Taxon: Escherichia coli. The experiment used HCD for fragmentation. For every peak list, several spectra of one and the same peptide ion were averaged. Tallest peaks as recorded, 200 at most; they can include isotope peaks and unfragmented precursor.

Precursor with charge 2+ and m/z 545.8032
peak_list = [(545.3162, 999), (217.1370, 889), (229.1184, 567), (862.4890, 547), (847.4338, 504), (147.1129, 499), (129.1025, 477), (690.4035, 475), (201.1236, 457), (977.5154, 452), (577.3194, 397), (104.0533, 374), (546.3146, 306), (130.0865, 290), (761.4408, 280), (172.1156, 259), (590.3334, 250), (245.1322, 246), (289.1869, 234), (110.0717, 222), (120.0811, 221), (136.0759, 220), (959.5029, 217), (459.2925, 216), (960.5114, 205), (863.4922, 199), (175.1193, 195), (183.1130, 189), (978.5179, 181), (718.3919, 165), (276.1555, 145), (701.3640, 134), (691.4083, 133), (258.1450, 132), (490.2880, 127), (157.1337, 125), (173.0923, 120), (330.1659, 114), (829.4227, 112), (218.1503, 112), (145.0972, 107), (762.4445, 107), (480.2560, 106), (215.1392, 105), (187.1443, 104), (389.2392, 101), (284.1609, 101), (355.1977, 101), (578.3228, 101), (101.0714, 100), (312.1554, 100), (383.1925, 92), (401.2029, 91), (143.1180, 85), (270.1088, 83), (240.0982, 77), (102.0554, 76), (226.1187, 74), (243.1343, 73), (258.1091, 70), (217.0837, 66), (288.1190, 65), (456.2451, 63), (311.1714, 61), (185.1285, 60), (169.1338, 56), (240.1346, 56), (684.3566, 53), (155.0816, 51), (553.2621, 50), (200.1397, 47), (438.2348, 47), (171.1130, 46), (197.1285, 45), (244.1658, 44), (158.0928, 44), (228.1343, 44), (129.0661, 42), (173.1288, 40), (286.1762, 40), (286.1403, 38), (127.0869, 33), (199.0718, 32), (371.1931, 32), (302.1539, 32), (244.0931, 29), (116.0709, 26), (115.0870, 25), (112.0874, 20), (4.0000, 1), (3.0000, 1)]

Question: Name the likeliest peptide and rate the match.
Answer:
1. IDTALSTIEK	99%

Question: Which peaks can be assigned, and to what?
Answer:
229.1184	b2
862.4890	y8
147.1129	y1
129.1025	y1-H2O
690.4035	y6
201.1236	a2
977.5154	y9
577.3194	y5
130.0865	y1-NH3
761.4408	y7
959.5029	y9-H2O
960.5114	y9-H2O+i
863.4922	y8+i
978.5179	y9+i
276.1555	y2
691.4083	y6+i
258.1450	y2-H2O
490.2880	y4
157.1337	int. AL-CO
173.0923	int. TA
330.1659	b3
145.0972	int. TA-CO
762.4445	y7+i
480.2560	y9-H2O(2+)
215.1392	int. TI
187.1443	int. TI-CO
389.2392	y3
578.3228	y5+i
312.1554	b3-H2O
383.1925	b4-H2O
401.2029	b4
270.1088	int. DTA-H2O
102.0554	imm. E
243.1343	int. IE
217.0837	int. DT
288.1190	int. DTA
185.1285	int. AL
684.3566	b7-H2O
155.0816	int. TA-H2O
197.1285	int. TI-H2O
286.1762	int. TAL
199.0718	int. DT-H2O